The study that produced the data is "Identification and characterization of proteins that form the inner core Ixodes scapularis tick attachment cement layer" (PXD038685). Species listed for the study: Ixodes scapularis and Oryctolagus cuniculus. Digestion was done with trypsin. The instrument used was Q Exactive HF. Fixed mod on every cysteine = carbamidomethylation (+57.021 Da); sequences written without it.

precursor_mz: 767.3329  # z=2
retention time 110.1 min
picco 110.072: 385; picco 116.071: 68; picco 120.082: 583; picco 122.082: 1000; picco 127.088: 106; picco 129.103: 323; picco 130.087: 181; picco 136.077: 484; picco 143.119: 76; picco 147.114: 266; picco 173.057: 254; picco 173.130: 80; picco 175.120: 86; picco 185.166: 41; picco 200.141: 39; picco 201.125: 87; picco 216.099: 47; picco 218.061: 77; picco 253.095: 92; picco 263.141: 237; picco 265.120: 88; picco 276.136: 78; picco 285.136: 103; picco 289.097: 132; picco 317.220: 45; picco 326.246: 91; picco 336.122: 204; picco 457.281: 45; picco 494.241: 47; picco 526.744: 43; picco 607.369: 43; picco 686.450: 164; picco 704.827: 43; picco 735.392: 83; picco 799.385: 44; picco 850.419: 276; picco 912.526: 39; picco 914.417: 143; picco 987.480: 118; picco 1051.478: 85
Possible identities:
1) [Carbamyl]-EYFHDM[Oxidation]FGMGIK | about even
2) [Carbamyl]-EYFHDMFGM[Oxidation]GIK | about even
Protein: Putative vitellogenin-1 (A0A4D5RGV6); Organism: Ixodes scapularis
Matched peaks under the best match: 120.082 [imm F], 136.077 [imm Y], 110.072 [imm H], 129.103 [y1-H2O], 850.419 [y8-CH4SO], 147.114 [y1], 173.057 [b1], 336.122 [b2], 130.087 [y1-NH3], 914.417 [y8], 987.480 [y9-CH4SO], 285.136 [int. FH], 253.095 [int. HD], 1051.478 [y9], 735.392 [y7-CH4SO], 317.220 [y3], 799.385 [y7]